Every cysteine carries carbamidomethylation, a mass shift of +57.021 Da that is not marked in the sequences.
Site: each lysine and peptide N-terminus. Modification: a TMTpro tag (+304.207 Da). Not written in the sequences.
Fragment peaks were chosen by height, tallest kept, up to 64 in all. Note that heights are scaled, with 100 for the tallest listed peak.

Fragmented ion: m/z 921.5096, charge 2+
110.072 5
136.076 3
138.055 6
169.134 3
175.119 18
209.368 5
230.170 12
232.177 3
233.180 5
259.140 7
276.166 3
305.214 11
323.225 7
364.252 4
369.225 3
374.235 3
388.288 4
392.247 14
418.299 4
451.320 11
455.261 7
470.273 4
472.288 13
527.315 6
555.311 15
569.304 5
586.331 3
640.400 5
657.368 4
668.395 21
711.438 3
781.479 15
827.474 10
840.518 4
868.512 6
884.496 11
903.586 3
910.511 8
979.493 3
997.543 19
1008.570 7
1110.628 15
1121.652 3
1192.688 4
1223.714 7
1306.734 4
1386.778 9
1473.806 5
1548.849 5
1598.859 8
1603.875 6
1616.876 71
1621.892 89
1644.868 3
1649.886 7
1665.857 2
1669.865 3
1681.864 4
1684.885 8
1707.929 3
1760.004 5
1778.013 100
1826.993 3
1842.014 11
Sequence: SYLLSM[+15.9949]GIANPVTR
ID confidence: firm
Runners-up: n/a
PTMs: oxidation on M6 | Elemental formula: C75[13C]7H137N19[15N]2O24S | Bonds covered: 11 of 13 | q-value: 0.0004 | From protein: Vacuolar protein-sorting-associated protein 36 (VPS36, Q86VN1) | Protein's organism: Homo sapiens | Measured neutral mass: 1841.005 Da
Labelled peaks: {"136.076": "imm(Y)", "175.119": "y1", "259.140": "y2-17", "276.166": "y2", "305.214": "whole tag", "364.252": "a1", "392.247": "b1", "455.261": "y4-17", "472.288": "y4", "527.315": "a2", "555.311": "b2", "569.304": "y5-17", "586.331": "y5", "640.400": "a3", "657.368": "y6", "668.395": "b3", "781.479": "b4", "827.474": "y8", "840.518": "a5", "868.512": "b5", "910.511": "y9-64", "997.543": "b6-18", "1008.570": "b7-64", "1110.628": "y11-64", "1121.652": "b8-64", "1192.688": "b9-64", "1223.714": "y12-64", "1306.734": "b10-64", "1386.778": "y13-64", "1548.849": "b12-18", "1649.886": "b13-18", "1842.014": "precursor"}

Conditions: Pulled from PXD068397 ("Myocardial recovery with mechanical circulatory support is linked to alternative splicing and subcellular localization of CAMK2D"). The sample under study is from Homo sapiens. The digestion used trypsin. Data were collected on Q Exactive HF-X. The peak lists were processed by MaxQuant, which moves fragments of known charge to their 1+ m/z.